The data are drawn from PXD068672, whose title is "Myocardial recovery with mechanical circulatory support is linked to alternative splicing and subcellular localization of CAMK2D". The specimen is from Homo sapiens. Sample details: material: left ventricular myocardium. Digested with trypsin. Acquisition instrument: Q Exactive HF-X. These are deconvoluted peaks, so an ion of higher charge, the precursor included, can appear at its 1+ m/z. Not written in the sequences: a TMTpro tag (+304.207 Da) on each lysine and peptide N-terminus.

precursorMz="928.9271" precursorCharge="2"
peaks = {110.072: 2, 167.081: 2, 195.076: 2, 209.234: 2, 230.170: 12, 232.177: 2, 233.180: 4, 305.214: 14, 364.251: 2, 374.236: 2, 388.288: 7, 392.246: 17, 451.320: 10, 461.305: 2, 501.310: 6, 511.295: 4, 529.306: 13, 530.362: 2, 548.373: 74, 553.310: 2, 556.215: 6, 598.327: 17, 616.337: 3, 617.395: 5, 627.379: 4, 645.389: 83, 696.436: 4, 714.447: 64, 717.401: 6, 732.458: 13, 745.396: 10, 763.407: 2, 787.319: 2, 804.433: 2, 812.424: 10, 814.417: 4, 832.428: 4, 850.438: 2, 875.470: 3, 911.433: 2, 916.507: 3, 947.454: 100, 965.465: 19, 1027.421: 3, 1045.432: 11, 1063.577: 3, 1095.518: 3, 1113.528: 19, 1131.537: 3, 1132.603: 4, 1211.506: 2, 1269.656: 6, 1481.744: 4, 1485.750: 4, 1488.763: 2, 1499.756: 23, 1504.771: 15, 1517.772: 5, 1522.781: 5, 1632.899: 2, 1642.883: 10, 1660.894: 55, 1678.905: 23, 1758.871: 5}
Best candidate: SHS(ph)FSDPS(ph)PK [moderate, 70%] / SHSFS(ph)DPS(ph)PK [very low, 25%]
These differ only in where the modification sits.
What each peak is (first sequence): b6-H3PO4+ (947.454), y2+ (548.373), y4-H3PO4+ (714.447), b3-H3PO4+ (598.327), b1+ (392.246), cleaved tag (305.214), b2+ (529.306), b6+ (1045.432), b4-H3PO4+ (745.396), y4+ (812.424), y1+ (451.320), a2+ (501.310), y3-H3PO4+ (617.395), b2-H2O+ (511.295), b5-H3PO4+ (832.428), y7-H3PO4+ (1063.577), y6-H3PO4+ (916.507), b6-H2O+ (1027.421), a1+ (364.251), imm H (110.072), b8-H3PO4+ (1211.506), y2-H2O+ (530.362)